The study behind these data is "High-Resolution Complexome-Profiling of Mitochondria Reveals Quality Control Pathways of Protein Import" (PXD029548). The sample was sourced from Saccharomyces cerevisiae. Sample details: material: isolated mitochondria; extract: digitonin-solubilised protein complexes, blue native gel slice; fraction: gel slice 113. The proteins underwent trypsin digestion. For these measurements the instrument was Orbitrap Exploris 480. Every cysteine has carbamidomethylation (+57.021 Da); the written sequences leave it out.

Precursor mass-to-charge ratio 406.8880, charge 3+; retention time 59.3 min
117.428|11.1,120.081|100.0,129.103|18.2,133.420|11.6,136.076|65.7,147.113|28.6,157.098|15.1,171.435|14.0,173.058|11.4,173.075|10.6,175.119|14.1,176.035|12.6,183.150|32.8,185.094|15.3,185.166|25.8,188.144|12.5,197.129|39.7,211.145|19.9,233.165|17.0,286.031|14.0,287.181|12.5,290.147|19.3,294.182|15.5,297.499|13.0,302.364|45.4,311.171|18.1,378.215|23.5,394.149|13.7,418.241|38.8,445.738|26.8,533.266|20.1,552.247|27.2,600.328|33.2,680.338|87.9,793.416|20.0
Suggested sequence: QLSPIFDDRK, firm
Bonds covered: 6 of 9
Source protein: DNA-directed RNA polymerase, mitochondrial (RPO41, P13433)
Species: Saccharomyces cerevisiae
Precursor neutral mass: 1217.642 Da
Fragment assignments:
imm F 120.081
y1-18 129.103
y1 147.113
b3-18 311.171
y3 418.241
y7^2 445.738
y4 533.266
y5 680.338
y6 793.416